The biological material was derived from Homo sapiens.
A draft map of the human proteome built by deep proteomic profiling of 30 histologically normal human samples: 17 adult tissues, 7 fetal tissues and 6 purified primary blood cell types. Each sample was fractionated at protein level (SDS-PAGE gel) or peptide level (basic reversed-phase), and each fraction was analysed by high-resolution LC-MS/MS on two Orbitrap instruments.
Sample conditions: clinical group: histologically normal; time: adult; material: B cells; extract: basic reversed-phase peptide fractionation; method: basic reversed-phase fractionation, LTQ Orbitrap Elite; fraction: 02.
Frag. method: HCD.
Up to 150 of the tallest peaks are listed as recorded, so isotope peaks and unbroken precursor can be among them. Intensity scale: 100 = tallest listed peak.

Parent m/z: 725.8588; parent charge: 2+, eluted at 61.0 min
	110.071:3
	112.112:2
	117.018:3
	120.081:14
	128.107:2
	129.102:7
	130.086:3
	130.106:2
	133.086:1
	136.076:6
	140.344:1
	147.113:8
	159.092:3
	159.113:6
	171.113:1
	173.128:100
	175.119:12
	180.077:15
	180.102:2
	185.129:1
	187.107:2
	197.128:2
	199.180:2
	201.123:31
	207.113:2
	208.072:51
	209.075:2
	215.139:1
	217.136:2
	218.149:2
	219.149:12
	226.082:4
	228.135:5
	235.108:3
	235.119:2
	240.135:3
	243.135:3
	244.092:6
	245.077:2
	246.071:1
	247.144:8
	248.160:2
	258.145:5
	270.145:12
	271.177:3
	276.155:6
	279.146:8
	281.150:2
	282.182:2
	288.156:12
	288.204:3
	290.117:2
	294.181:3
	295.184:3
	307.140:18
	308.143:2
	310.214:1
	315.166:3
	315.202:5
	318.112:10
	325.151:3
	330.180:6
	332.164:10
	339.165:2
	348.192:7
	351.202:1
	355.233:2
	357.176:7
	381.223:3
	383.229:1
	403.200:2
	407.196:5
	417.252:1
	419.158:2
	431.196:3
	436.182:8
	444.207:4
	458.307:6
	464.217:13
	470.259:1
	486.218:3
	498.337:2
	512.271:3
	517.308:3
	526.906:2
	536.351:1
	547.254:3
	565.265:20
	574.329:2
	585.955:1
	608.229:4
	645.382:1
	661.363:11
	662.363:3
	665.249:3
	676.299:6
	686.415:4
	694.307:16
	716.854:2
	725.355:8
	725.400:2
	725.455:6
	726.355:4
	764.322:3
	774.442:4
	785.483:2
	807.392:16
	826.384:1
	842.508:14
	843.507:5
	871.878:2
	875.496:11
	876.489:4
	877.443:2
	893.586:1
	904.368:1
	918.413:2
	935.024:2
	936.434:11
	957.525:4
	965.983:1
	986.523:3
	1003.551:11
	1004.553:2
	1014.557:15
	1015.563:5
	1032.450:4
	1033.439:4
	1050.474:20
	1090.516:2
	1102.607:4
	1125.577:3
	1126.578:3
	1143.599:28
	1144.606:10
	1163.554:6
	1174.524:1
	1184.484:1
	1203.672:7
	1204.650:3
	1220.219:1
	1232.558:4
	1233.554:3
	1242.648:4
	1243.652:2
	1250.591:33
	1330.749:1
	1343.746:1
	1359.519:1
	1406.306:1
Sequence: TVSLNELETGMEK
P(correct): 99%
Modified residues: none
Formula: C60H103N15O24S
Precursor error: +0.6 ppm
Protein's organism: Homo sapiens
Stretches of unproven order: T1-V2
Matched peaks:
m/z 173.13: a2
m/z 1250.59: y11
m/z 201.12: b2
m/z 1050.47: y9
m/z 565.27: y5
m/z 807.39: y7
m/z 694.31: y6
m/z 464.22: y4
m/z 288.16: b3
m/z 270.15: b3-18
m/z 936.43: y8
m/z 318.11: int. GME
m/z 147.11: y1
m/z 129.10: y1-18
m/z 357.18: int. LNE
m/z 244.09: int. NE
m/z 676.30: y6-18
m/z 276.16: y2
m/z 1163.55: y10
m/z 159.11: int. VS-28
m/z 228.14: int. LN
m/z 407.20: y3
m/z 258.15: y2-18
m/z 444.21: int. SLNE
m/z 226.08: int. NE-18
m/z 130.09: y1-17
m/z 547.25: y5-18
m/z 486.22: int. NELE
m/z 315.17: int. SLN
m/z 243.14: int. EL
m/z 187.11: int. VS
m/z 290.12: int. TGM
m/z 419.16: int. ETGM
m/z 130.11: y1-18 isotope
m/z 716.85: parent-18^2+
m/z 339.17: int. LNE-18
m/z 215.14: int. EL-28
m/z 383.23: b4-18
m/z 470.26: int. LNEL